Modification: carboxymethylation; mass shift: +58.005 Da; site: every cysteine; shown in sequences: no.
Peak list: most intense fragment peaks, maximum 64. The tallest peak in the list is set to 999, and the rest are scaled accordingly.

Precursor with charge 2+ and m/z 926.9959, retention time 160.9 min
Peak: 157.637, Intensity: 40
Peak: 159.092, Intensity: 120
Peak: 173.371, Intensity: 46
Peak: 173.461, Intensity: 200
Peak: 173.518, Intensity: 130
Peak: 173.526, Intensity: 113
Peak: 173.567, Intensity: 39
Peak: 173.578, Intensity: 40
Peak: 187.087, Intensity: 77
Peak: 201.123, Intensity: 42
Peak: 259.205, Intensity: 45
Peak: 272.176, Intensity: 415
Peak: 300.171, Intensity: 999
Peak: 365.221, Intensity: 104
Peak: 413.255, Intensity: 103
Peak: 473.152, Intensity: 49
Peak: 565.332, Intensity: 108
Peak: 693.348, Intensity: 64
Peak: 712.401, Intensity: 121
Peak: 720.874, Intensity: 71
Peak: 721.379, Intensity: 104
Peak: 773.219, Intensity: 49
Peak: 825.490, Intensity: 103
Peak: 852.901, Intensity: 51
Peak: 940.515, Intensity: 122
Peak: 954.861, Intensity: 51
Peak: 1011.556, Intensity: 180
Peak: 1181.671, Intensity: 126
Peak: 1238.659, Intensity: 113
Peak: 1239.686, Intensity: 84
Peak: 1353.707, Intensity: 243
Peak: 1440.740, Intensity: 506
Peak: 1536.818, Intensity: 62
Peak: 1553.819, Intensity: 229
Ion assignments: {"365.221": "y3", "565.332": "y5", "712.401": "y6", "825.490": "y7", "940.515": "y8", "1011.556": "y9", "1181.671": "y11", "1353.707": "y13", "1440.740": "y14", "720.874": "y14^2", "1553.819": "y15", "300.171": "b2", "413.255": "b3", "201.123": "y2-NH3", "1536.818": "y15-NH3", "272.176": "a2", "159.092": "imm(W)", "721.379": "y14^2 isotope"}
Proposed peptide: IWISN[Deamidated]GGLADLFTVFAK
Reliability: secure, 98%
Modifications: deamidation on N5 | Formula: C89H133N19O24 | Mass error: +0.1 ppm | Explained intensity: 76% | Bond coverage: 10 of 16 | Observed mass: 1851.977 Da | Residues the ladder does not order: I1-W2, N5-G6, G7-L8, T13-V14, F15-K17

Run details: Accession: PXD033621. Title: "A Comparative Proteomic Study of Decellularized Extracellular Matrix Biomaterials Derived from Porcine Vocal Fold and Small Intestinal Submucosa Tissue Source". Taxon: Sus scrofa. Recorded for this sample: material: vocal fold; treatment: native (not decellularized). Digestion: trypsin. MS used: Orbitrap Fusion.